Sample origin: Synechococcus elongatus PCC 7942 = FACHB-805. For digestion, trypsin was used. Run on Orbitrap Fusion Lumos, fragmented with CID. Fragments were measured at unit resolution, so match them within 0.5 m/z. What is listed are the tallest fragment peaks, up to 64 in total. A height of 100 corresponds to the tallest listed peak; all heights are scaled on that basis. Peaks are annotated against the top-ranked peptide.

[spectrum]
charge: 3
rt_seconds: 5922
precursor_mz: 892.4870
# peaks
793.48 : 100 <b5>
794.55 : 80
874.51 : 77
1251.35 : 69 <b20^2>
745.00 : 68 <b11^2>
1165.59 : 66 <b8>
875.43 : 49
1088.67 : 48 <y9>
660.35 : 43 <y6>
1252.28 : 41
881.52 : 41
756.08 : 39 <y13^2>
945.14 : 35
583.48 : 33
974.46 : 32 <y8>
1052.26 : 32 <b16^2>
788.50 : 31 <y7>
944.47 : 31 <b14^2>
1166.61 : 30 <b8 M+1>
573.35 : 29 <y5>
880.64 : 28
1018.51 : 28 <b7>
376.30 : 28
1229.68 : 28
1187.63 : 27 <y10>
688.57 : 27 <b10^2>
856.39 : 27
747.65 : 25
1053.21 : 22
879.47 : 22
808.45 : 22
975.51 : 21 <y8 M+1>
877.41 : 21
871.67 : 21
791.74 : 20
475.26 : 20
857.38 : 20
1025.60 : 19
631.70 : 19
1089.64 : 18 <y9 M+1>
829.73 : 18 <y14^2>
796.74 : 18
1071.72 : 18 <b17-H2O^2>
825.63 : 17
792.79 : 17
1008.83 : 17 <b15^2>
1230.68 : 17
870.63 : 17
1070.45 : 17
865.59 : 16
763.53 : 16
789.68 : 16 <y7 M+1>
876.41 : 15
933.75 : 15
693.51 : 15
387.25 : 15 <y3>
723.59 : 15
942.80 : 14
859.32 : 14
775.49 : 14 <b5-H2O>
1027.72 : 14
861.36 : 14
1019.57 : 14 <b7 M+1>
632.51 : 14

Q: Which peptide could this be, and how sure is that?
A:
* [TMT6plex]-LDATYPQFPLLVNWQSGELVR: firm

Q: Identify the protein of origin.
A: DUF1817 domain-containing protein (Synpcc7942_1106, Q31P83), residues 68 to 88.

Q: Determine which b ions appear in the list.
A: b5, b7, b8, b10, b11, b14, b15, b16 and b20.

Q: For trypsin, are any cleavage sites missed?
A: Count: 0.